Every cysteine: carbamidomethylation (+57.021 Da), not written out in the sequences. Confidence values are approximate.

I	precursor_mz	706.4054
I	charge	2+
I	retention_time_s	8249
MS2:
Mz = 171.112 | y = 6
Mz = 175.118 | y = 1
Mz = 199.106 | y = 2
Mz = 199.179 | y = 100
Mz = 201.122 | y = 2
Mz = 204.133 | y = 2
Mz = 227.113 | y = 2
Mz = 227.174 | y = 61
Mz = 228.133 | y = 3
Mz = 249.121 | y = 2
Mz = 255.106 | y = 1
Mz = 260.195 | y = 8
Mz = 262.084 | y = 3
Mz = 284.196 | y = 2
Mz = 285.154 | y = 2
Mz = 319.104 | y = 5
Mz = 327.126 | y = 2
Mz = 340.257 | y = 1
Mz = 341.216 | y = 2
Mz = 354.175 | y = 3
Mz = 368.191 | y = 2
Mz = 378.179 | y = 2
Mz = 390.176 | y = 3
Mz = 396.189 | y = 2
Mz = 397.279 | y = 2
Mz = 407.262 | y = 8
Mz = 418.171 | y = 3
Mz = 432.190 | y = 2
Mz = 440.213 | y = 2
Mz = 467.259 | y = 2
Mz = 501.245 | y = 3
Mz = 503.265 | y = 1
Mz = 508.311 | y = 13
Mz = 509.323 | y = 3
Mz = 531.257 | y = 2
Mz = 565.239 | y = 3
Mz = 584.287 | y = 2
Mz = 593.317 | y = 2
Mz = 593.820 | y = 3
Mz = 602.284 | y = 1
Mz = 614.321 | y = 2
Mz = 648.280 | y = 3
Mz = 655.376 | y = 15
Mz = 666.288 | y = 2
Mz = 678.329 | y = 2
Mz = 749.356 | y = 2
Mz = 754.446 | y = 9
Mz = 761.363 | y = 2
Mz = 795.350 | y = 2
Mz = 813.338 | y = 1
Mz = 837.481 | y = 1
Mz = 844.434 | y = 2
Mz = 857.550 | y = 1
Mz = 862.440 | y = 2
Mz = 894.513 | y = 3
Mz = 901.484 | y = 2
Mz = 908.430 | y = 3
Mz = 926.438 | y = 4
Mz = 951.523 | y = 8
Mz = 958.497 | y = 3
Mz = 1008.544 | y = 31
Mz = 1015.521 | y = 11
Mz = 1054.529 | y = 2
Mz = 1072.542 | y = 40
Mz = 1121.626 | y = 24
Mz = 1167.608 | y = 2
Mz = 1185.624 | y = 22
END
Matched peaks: y2+ = 260.195, y3+ = 407.262, y4+ = 508.311, y5+ = 655.376, y6+ = 754.446, y7+ = 901.484, y8+ = 958.497, y9+ = 1015.521, y10+ = 1072.542, y11+ = 1185.624, y11++ = 593.317, b2+ = 227.174, b3+ = 340.257, b4+ = 397.279, y7-CH4SO+ = 837.481, y9-CH4SO+ = 951.523, y10-CH4SO+ = 1008.544, y10-H2O+ = 1054.529, y11-CH4SO+ = 1121.626, y11-H2O+ = 1167.608, a2+ = 199.179, int IG = 171.112, int IGG = 228.133, int FT = 249.121, int GGM(ox) = 262.084, int IIG = 284.196, int IGGG = 285.154, int GGGM(ox) = 319.104, int IIGG = 341.216, int FTF-H2O = 378.179, int FTF = 396.189, y11++ iso1 = 593.820
Ranking:
* LIIGGGM(ox)VFTFLK (prob. 0.99)
Formula: C68H110N14O16S; Calculated monoisotopic mass: 1410.7945 Da; Precursor mass error: +1.2 ppm; Intensity explained: 84%; Cleavages seen: 10 of 12; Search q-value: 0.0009

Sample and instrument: Proteolysis: trypsin. Spectra from Q Exactive.